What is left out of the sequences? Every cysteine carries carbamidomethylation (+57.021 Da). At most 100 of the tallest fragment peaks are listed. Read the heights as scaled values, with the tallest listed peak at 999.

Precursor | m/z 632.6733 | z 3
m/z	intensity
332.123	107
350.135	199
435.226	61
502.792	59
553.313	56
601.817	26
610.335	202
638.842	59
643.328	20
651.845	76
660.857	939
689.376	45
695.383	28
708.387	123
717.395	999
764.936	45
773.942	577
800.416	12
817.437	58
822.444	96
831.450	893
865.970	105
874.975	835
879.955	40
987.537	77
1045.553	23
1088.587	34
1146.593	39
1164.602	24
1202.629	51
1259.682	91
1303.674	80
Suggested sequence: FSDLLTNTGIQFLRDR
Certainty: 0.99
Calculated mass: 1894.9901 Da
Error: +4.2 ppm
Share of listed intensity explained: 93%
Measured neutral mass: 1894.998 Da
Assigned peaks: 332.12 b3-H2O; 350.14 b3; 502.79 y8 2+; 553.31 y9 2+; 601.82 y10-NH3 2+; 610.34 y10 2+; 651.85 y11-H2O 2+; 660.86 y11 2+; 689.38 y5-NH3; 708.39 y12-H2O 2+; 717.40 y12 2+; 764.94 y13-H2O 2+; 773.94 y13 2+; 817.44 y6-NH3; 822.44 y14-H2O 2+; 831.45 y14 2+; 865.97 y15-H2O 2+; 874.98 y15 2+; 987.54 y8-NH3; 1088.59 y9-NH3; 1202.63 y10-NH3; 1303.67 y11-NH3

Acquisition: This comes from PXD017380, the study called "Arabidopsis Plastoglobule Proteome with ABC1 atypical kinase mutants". Taxonomy: Arabidopsis thaliana. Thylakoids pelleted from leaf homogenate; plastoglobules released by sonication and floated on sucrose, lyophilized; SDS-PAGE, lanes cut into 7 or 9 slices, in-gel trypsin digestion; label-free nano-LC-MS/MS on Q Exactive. The peptides result from digestion with trypsin. MS instrument: Q Exactive.